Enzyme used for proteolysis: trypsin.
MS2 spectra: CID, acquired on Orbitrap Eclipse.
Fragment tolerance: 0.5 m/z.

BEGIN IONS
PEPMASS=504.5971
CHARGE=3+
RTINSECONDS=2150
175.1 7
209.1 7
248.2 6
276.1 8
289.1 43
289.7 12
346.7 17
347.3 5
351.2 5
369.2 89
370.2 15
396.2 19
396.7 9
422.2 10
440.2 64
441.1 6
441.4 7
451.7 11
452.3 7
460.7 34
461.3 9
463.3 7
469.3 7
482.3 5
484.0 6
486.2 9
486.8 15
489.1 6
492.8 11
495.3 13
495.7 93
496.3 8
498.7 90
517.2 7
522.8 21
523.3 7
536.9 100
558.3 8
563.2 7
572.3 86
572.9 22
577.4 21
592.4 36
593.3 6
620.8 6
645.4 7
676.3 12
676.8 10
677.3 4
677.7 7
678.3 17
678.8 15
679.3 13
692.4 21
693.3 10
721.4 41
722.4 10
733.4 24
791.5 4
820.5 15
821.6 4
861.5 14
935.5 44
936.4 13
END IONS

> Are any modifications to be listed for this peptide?
Yes, namely a TMTpro tag on the N-terminus.

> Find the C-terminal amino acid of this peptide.
Arginine (R)

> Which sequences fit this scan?
[TMTpro]-SAEEVDHAPPR
ID confidence: confident, 99%

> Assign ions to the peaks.
175.1 y1 | 289.1 y5++ | 346.7 y6++ | 369.2 y3 | 370.2 y3 iso1 | 396.2 y7++ | 440.2 y4 | 441.1 y4 iso1 | 460.7 y8++ | 463.3 b2 | 498.7 precursor-H2O+++ | 536.9 b7++ | 572.3 b8++ | 577.4 y5 | 592.4 b3 | 593.3 b3 iso1 | 620.8 b9++ | 692.4 y6 | 693.3 y6 iso1 | 721.4 b4 | 722.4 b4 iso1 | 791.5 y7 | 820.5 b5 | 821.6 b5 iso1 | 935.5 b6 | 936.4 b6 iso1

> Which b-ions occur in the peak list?
b2, b3, b4, b5, b6, b7, b8 and b9.

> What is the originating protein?
Carbon monoxide oxidation accessory protein CoxG (KY5_4251, A0A291QC30), residues 242 to 252; it is shared, with other genes numbering 1.

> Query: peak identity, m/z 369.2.
The ion y3 gives the peak at m/z 369.2; it corresponds to the last 3 residues (PPR), charge 1+.